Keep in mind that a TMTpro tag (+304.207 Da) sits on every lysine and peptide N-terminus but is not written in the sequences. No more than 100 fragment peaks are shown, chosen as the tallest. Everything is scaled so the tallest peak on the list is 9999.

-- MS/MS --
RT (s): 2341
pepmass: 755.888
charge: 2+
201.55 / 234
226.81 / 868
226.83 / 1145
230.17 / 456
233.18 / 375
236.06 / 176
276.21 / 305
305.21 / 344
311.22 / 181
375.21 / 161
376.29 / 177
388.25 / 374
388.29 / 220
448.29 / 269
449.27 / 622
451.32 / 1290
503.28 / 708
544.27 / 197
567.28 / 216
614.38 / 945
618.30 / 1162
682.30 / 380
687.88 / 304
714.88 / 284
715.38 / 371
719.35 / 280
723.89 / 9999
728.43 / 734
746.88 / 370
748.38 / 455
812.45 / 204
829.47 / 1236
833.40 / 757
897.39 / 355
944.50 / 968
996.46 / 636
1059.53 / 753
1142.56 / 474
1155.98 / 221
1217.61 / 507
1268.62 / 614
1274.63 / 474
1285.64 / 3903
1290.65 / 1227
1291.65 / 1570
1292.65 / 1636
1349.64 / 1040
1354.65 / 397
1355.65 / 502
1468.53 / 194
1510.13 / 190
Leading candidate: M(ox)DDTNYK (confidence 0.99)
Formula: C52[13C]14H105N11[15N]4O22S; Cleavages seen: 6 of 6; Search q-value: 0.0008; Protein match: LPS biosynthesis protein WbpG (wbpG, Q6MME4); Position in protein: 15-21; Measured neutral mass: 1509.761 Da; Peptide ends: one end was not made by the enzyme; Stretches of unproven order: none
Peak identities: whole tag 305.21, y1+ 451.32, b2-CH4SO+ 503.28, b2+ 567.28, y2+ 614.38, b3-CH4SO+ 618.30, b3+ 682.30, b4-CH4SO+ 719.35, prec-CH4SO++ 723.89, y3+ 728.43, prec-H2O++ 746.88, y4-NH3+ 812.45, y4+ 829.47, b5-CH4SO+ 833.40, b5+ 897.39, y5+ 944.50, b6-CH4SO+ 996.46, y6+ 1059.53

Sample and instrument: Proteolysis was carried out with trypsin. The measurements were made on Orbitrap Fusion Lumos.